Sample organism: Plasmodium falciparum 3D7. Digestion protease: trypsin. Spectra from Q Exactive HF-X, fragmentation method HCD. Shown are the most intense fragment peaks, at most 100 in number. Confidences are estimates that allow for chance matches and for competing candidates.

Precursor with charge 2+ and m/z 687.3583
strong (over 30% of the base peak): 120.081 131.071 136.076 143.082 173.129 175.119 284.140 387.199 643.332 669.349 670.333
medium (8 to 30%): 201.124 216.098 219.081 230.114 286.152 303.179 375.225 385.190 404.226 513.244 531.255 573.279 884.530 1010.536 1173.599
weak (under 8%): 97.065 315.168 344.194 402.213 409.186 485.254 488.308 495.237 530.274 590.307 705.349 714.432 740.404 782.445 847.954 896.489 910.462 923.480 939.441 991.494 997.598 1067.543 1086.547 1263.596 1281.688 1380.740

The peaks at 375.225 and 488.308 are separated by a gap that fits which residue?
Spacing 113.083 -> leucine or isoleucine (L/I), residue mass 113.084.

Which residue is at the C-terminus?
K, lysine.

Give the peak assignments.
imm(Y) (136.08), a2 (173.13), imm(F) (120.08), b2 (201.12), y3 (375.23), y8 (1010.54), y9 (1173.60), y7 (896.49), y6 (782.45), y4 (488.31), internal NFF (409.19)

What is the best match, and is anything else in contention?
* SLYNNFFIVEK - 99%

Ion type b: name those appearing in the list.
b2.

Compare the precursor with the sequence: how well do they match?
A theoretical m/z of 687.3586 puts the error at -0.5 ppm.

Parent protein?
Protein phosphatase 1 regulatory subunit 21 N-terminal domain-containing protein (PF3D7_0406700, C0H492), residues 461 to 471.

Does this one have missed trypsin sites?
Missed cleavages: none.